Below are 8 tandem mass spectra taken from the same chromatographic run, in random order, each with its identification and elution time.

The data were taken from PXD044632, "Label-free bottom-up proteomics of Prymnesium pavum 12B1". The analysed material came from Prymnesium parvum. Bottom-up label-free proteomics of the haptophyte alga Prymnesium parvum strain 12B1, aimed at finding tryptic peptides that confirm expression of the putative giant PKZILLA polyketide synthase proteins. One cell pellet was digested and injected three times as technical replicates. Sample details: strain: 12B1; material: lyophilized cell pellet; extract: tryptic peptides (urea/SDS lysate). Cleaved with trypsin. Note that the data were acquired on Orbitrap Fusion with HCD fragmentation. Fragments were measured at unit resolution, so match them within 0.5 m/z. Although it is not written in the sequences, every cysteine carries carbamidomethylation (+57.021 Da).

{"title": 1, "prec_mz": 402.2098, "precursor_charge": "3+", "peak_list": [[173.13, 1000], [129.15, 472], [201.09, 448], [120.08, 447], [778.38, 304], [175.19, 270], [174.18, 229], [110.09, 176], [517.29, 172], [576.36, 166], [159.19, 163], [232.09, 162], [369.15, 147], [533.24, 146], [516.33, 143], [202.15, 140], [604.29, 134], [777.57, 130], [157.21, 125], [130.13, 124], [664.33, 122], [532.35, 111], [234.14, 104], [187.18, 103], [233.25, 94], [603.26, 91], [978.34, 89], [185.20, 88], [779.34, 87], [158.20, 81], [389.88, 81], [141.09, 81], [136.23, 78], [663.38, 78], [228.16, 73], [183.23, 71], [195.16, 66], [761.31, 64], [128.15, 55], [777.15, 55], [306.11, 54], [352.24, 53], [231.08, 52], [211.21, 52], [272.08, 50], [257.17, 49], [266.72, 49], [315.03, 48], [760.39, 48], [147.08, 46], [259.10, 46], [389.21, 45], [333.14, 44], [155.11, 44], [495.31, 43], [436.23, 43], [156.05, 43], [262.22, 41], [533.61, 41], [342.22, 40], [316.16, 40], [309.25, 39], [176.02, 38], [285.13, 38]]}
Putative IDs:
1) AGVSINFFHGR (0.99)
Assigned peaks:
  175.19 y1
  232.09 y2
  369.15 y3
  185.20 y3++
  516.33 y4
  663.38 y5
  777.57 y6
  389.21 y6++
  129.15 b2
  228.16 b3
  315.03 b4
  157.21 y1-H2O
  352.24 y3-NH3
  110.09 immonium H
  120.08 immonium F
Elution time: 74.1 minutes

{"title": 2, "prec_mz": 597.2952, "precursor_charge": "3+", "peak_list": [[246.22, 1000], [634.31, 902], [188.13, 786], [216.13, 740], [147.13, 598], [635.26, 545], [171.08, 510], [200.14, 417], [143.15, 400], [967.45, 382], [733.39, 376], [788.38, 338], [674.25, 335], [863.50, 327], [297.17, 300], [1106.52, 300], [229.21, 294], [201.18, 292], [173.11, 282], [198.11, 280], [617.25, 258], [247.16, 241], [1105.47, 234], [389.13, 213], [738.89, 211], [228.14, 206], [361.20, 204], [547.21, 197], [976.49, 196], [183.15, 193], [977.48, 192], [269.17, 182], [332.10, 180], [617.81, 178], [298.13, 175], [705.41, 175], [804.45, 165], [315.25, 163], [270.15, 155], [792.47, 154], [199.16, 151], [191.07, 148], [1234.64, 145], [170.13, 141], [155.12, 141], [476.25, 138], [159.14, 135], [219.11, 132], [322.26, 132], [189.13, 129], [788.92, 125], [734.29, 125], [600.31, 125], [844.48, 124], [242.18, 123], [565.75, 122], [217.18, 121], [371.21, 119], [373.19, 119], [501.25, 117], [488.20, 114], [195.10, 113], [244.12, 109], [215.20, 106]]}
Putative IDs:
1) NTVEIKEDQVSADDVK (0.99)
Assigned peaks:
  147.13 y1
  246.22 y2
  361.20 y3
  476.25 y4
  547.21 y5
  634.31 y6
  733.39 y7
  976.49 y9
  1105.47 y10
  674.25 y12++
  788.38 y14++
  216.13 b2
  315.25 b3
  228.14 y2-H2O
  229.21 y2-NH3
  198.11 b2-H2O
  297.17 b3-H2O
  188.13 a2
  617.25 y6-NH3 or y11++
  734.29 y7 isotope
Elution time: 48.8 minutes

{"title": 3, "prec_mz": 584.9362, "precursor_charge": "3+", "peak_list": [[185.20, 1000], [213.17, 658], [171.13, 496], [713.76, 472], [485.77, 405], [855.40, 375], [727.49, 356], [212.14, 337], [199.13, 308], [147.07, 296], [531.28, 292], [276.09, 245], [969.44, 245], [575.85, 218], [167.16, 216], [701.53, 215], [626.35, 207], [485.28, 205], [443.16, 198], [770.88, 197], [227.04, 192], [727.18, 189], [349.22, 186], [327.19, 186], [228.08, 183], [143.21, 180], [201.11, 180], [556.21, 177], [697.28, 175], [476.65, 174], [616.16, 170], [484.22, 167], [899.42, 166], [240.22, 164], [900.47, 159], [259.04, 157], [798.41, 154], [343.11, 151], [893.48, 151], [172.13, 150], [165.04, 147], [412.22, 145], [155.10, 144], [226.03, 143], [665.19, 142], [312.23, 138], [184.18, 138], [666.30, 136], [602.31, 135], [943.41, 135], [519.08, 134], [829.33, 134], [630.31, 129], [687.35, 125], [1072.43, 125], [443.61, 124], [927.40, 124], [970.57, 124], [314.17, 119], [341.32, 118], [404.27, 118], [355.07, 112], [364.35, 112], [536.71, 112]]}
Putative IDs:
1) VLNPGAEEGHQSEEEK (0.99)
Assigned peaks:
  147.07 y1
  276.09 y2
  943.41 y8
  1072.43 y9
  536.71 y9++
  665.19 y12++
  713.76 y13++
  770.88 y14++
  213.17 b2
  327.19 b3
  185.20 a2
Elution time: 25.9 minutes

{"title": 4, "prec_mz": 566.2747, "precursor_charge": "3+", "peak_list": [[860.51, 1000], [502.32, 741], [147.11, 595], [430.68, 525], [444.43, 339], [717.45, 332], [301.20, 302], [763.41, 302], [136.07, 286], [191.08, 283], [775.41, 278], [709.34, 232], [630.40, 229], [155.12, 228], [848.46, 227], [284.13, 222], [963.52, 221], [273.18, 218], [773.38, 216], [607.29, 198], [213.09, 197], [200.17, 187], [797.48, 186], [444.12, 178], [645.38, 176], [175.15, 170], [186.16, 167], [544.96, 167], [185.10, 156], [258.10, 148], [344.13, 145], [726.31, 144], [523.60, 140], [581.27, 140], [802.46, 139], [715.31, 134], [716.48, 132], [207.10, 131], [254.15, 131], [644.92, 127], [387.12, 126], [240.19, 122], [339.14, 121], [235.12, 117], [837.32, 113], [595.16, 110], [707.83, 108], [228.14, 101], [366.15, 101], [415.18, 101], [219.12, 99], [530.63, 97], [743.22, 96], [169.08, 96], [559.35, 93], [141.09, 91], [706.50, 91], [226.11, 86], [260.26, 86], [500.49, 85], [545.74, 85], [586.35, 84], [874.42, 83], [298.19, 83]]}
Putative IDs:
1) HYM[Oxidation]M[Oxidation]GGKPGVYPSLK (0.99)
Assigned peaks:
  147.11 y1
  260.26 y2
  444.43 y4
  607.29 y5
  706.50 y6
  763.41 y7
  860.51 y8
  430.68 y8++
  523.60 y10++
  301.20 b2
  595.16 b4
  298.19 b4++
  709.34 b6
  837.32 b7
  273.18 a2
  136.07 immonium Y
Elution time: 36.4 minutes

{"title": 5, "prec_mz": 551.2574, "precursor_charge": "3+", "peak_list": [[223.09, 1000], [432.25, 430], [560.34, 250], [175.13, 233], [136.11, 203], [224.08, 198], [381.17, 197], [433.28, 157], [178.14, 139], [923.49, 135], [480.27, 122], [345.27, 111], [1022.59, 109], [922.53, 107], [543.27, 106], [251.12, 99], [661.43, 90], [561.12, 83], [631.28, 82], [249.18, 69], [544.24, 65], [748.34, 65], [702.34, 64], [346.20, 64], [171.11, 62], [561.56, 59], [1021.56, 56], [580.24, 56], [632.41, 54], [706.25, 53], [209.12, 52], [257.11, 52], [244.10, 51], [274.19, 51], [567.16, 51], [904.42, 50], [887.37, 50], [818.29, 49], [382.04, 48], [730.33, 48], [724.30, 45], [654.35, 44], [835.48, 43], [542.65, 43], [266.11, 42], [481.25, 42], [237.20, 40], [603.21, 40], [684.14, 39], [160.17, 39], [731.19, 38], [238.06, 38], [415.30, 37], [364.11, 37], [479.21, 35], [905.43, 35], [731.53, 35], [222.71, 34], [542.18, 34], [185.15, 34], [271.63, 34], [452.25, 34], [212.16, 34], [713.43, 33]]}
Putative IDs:
1) SYDQHVSSSTQSAVR (0.99)
Assigned peaks:
  175.13 y1
  274.19 y2
  345.27 y3
  432.25 y4
  560.34 y5
  661.43 y6
  748.34 y7
  835.48 y8
  922.53 y9
  1021.56 y10
  251.12 b2
  631.28 b5
  904.42 b8
  654.35 b12++
  543.27 y5-NH3
  887.37 b8-NH3
  223.09 a2
  136.11 immonium Y
  433.28 y4 isotope
Elution time: 27.8 minutes

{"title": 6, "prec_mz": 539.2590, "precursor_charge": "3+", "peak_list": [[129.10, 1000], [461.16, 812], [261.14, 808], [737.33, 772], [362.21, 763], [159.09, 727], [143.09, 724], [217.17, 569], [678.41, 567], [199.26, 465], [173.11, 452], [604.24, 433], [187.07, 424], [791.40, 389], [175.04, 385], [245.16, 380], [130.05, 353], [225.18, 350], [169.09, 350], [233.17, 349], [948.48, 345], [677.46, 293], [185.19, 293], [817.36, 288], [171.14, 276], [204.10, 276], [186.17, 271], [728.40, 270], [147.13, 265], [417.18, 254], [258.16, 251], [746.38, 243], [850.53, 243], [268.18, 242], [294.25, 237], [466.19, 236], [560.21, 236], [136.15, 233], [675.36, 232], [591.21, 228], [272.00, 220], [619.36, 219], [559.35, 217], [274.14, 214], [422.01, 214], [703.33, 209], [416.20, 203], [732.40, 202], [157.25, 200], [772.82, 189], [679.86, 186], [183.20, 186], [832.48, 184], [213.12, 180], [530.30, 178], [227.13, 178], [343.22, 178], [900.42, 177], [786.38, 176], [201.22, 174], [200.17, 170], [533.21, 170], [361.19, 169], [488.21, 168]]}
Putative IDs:
1) AADWSHDSATLVTGGK (0.99)
Assigned peaks:
  147.13 y1
  204.10 y2
  261.14 y3
  362.21 y4
  461.16 y5
  675.36 y7
  746.38 y8
  417.18 y9++
  948.48 y10
  679.86 y13++
  737.33 y14++
  772.82 y15++
  143.09 b2
  258.16 b3
  678.41 b13++
  129.10 y1-H2O
  416.20 a4
  728.40 y8-H2O or y14-H2O++
  533.21 precursor-H2O+++
  159.09 immonium W
Elution time: 61.4 minutes

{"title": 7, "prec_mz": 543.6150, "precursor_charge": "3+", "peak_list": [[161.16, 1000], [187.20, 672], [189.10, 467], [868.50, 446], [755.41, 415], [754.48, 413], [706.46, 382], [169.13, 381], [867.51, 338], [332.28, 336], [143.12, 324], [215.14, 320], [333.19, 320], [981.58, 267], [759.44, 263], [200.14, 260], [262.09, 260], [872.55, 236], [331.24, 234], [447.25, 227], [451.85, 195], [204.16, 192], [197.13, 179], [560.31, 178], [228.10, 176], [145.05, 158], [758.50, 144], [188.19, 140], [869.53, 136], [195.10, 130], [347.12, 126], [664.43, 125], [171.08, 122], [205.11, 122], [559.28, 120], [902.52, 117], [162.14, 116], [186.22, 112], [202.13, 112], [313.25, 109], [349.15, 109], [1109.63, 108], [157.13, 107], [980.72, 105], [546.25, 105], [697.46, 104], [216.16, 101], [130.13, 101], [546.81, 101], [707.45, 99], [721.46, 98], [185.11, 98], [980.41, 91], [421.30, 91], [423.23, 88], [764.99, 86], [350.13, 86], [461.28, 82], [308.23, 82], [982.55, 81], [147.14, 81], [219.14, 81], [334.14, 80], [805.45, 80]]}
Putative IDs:
1) TSGGFAQIIGHIDGAGK (0.99)
Assigned peaks:
  147.14 y1
  204.16 y2
  332.28 y4
  447.25 y5
  560.31 y6
  697.46 y7
  754.48 y8
  867.51 y9
  980.72 y10
  189.10 b2
  130.13 y1-NH3
  171.08 b2-H2O
  228.10 b3-H2O
  161.16 a2
Elution time: 89.0 minutes

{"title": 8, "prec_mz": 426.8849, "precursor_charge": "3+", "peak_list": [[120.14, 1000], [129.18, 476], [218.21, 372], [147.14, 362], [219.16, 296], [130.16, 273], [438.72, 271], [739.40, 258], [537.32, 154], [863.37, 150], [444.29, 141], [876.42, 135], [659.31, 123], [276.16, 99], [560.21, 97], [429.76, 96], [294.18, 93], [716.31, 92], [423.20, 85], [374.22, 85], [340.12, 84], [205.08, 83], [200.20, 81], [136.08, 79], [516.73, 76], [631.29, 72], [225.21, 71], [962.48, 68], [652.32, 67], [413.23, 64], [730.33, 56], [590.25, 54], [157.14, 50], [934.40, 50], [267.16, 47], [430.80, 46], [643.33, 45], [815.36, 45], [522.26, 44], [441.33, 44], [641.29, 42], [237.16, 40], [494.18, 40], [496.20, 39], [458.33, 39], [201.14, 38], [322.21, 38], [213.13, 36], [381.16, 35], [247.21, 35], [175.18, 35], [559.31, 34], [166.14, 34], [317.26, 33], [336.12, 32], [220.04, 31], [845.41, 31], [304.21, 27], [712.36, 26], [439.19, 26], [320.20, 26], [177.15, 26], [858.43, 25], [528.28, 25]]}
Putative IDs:
1) VFGVHSDYGVAK (0.99)
Assigned peaks:
  147.14 y1
  218.21 y2
  317.26 y3
  374.22 y4
  537.32 y5
  652.32 y6
  739.40 y7
  876.42 y8
  438.72 y8++
  516.73 y10++
  590.25 y11++
  247.21 b2
  304.21 b3
  962.48 b9
  129.18 y1-H2O
  200.20 y2-H2O
  858.43 y8-H2O
  429.76 y8-H2O++
  444.29 b8-H2O++
  276.16 a3
  120.14 immonium F
  136.08 immonium Y
Elution time: 52.5 minutes